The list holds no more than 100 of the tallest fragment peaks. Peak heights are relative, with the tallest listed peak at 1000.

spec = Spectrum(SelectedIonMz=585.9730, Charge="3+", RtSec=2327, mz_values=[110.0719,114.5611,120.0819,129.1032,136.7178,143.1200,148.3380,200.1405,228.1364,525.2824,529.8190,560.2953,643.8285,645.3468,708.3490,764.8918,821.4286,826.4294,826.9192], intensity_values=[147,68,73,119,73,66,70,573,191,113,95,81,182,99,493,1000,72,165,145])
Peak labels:
- 764.8918: y11^2
- 200.1405: a2
- 708.3490: y10^2
- 228.1364: b2
- 643.8285: y9^2
- 110.0719: H immonium
- 120.0819: F immonium
- 821.4286: y12^2
Possible peptides:
1. NILEDFWRLEHQR [90%]
Mods: none; Chemical formula: C79H118N24O22; Calculated monoisotopic mass: 1754.8853 Da; Precursor error: +6.8 ppm; Explained intensity: 71%; Bond coverage: 4 of 12; Protein's organism: Acididesulfobacillus acetoxydans; Neutral mass: 1754.897 Da; Order not fixed by the main ion series: D5-R13

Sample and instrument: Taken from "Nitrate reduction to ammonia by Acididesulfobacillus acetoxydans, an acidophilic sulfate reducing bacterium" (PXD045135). Sample: Acididesulfobacillus acetoxydans. Experimental condition: strain: DSM 29876; material: cells; medium: anoxic basal medium with glycerol and yeast extract; time: mid-exponential phase; treatment: nitrate as electron acceptor (20 mM nitrate). Digestion enzyme: trypsin. These are HCD spectra acquired on Orbitrap Exploris 480.